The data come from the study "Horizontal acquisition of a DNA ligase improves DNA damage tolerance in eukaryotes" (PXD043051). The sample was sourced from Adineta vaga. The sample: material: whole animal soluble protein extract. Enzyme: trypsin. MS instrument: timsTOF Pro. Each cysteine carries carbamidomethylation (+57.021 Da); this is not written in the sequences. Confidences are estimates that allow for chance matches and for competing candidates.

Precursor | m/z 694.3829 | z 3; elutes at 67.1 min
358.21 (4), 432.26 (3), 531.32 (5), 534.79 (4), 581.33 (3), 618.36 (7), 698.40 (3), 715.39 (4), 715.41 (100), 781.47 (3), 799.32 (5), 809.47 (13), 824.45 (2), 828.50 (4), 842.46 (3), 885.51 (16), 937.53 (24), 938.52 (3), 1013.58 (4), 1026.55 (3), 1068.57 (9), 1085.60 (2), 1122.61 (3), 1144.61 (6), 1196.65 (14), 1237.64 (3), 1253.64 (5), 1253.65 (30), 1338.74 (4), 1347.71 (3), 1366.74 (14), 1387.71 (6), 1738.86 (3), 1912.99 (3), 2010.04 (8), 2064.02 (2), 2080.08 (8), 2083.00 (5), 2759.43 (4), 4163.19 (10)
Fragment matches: 358.21 -> y7++, 432.26 -> y4, 531.32 -> y5, 534.79 -> b9++, 581.33 -> b5-H2O, 618.36 -> y6, 715.41 -> y7, 781.47 -> a7, 809.47 -> b7, 828.50 -> y8, 885.51 -> y9, 937.53 -> b8, 1013.58 -> y10, 1068.57 -> b9, 1144.61 -> y11, 1253.65 -> b11, 1338.74 -> a12, 1366.74 -> b12
Plausible peptides:
#1 IMRPTPIQMQGIPSVLSGR - confident, 99%
Formula: C90H157N27O25S2 | Explained intensity: 71% | Backbone bonds with an ion: 9 of 18 | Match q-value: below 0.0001 | Measured neutral mass: 2080.127 Da | Order not fixed by the main ion series: I1-I7, L16-R19